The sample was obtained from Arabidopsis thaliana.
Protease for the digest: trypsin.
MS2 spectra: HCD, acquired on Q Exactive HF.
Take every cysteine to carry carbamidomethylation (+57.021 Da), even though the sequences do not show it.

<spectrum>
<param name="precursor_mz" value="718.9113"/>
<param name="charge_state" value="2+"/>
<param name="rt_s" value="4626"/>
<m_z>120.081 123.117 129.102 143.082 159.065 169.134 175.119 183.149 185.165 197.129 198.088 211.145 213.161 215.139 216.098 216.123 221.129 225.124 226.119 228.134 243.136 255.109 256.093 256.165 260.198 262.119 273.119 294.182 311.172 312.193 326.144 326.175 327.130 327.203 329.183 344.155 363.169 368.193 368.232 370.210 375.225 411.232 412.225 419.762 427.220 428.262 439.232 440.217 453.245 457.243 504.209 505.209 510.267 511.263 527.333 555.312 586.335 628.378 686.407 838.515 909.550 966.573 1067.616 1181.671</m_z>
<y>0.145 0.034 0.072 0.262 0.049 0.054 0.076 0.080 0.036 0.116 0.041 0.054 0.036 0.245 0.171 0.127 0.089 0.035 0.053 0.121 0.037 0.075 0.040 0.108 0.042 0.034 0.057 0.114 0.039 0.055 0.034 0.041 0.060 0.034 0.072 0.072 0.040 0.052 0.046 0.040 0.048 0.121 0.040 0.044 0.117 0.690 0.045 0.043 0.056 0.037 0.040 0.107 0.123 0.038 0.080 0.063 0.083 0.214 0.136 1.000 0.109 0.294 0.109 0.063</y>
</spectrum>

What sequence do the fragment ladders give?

Precursor: m/z 718.9113; charge: 2+; neutral mass: 1435.808 Da.

y series | from C-terminus | start H2O + H+ (19.018):
y1 175.119: +156.101 = R
y 428.262: +253.143 = tentatively P + R, order unknown
y 527.333: +99.071 = V
y 628.378: +101.045 = T
y 838.515: +210.137 = tentatively L/I + P, order unknown
y 909.550: +71.035 = A
y 966.573: +57.023 = G
y 1067.616: +101.043 = T
y 1181.671: +114.055 = N
Last y -> MH+ (whole peptide): 255.14 = a gap, not read here

The b ions, taken from the N-terminus, build up from a proton (1.007):
b 143.082: +142.075 = a gap consistent with A + A
b 256.165: +113.083 = L/I
b 370.210: +114.045 = N

So far the sequence reads <142.075>LNTGA<210.137>TV<253.143>R, with masses in place of the unread parts. Any L could be I.

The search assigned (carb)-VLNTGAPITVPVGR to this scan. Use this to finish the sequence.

142.075: (carb)-V, 142.074 by calculation
210.137: PI, 210.137 by calculation
253.143: PVG, 253.143 by calculation
Whole peptide: calculated 1435.815 Da, measured 1435.808.

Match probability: 0.90
Ion assignments:
mz,ion
175.119,y1
428.262,y4
527.333,y5
628.378,y6
838.515,y8
419.762,y8 2+
909.550,y9
966.573,y10
1067.616,y11
1181.671,y12
143.082,b1
256.165,b2
370.210,b3
411.232,y4-NH3
453.245,b4-H2O
510.267,b5-H2O
169.134,int. VP-CO
183.149,int. PI-CO
197.129,int. VP
198.088,int. NT-H2O
211.145,int. PI
215.139,int. IT
216.098,int. NT
226.119,int. GAP
228.134,int. LN
255.109,int. NTG-H2O
273.119,int. NTG
294.182,int. PIT-H2O
311.172,int. LNT-H2O
312.193,int. PIT
329.183,int. LNT
344.155,int. NTGA